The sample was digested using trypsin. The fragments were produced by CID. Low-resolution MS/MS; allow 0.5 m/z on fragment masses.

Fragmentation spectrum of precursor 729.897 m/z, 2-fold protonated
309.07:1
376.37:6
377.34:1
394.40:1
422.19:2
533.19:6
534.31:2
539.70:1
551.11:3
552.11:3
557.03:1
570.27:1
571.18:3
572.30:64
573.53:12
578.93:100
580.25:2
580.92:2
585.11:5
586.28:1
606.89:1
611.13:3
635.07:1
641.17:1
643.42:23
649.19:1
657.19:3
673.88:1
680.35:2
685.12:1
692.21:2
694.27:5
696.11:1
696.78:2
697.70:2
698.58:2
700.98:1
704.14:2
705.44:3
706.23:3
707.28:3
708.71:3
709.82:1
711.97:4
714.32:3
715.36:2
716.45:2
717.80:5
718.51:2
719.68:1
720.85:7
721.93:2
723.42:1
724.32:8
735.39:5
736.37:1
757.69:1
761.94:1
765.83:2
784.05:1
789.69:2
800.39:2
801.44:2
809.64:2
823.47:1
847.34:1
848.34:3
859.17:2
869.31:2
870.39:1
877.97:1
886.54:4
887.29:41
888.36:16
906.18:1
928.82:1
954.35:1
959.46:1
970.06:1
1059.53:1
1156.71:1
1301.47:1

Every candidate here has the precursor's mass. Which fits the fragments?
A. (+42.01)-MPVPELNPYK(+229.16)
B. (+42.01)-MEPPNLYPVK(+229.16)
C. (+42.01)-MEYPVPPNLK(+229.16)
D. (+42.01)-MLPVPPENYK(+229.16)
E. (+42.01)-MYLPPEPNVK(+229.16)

The answer is B. Matching b and y ions: 5 for A, 11 for B, 5 for C, 4 for D and 3 for E.

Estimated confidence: high, 99%
Marked peaks:
| m/z | ion |
|---|---|
| 376.37 | y1 |
| 572.30 | y3 |
| 735.39 | y4 |
| 848.34 | y5 |
| 578.93 | y8²⁺ |
| 643.42 | y9²⁺ |
| 611.13 | b5 |
| 724.32 | b6 |
| 887.29 | b7 |
| 707.28 | b6-NH3 |
| 869.31 | b7-H2O |
| 720.85 | precursor-H2O²⁺ |
| 377.34 | y1+i |
| 736.37 | y4+i |
| 870.39 | b7-H2O+i |
| 888.36 | b7+i |